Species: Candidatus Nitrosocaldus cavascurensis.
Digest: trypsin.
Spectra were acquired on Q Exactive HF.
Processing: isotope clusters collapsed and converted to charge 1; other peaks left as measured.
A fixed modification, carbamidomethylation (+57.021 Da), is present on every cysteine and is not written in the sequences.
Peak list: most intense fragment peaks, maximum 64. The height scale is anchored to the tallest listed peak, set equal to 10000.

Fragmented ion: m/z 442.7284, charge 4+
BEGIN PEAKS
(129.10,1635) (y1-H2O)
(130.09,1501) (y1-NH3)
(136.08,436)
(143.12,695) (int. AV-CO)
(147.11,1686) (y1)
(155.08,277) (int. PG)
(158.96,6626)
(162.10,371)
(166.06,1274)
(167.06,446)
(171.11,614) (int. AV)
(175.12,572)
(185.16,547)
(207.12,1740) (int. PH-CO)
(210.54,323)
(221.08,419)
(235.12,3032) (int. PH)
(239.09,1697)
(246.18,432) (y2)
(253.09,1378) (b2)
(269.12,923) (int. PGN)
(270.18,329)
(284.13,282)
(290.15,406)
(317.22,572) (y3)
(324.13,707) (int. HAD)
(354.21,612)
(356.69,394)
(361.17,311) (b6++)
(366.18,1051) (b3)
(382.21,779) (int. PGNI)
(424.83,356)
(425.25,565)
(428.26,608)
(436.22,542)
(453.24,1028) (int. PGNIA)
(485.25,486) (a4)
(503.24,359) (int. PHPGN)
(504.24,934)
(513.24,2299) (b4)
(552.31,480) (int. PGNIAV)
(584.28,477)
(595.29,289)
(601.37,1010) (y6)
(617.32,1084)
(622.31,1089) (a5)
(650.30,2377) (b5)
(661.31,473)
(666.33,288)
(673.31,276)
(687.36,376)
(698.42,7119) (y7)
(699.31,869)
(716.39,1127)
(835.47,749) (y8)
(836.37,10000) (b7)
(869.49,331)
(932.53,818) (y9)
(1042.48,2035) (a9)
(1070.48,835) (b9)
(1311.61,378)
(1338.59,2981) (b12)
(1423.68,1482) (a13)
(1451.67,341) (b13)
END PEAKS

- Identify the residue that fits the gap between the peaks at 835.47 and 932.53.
  For a gap of 97.06, the match is proline (P), with residue mass 97.05.

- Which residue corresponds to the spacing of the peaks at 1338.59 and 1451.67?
  The interval measures 113.08 and matches leucine or isoleucine (L/I), residue mass 113.08.

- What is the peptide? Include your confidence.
  HDIFHADPHPGNIAVK, firm

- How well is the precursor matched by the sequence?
  The expected m/z is 442.7286, making the error -0.4 ppm.

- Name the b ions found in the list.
  b2, b3, b4, b5, b6, b7, b9, b12 and b13.

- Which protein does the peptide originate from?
  ABC-1 domain-containing protein (NCAV_0011, A0A2K5ANJ2), residues 283 to 298.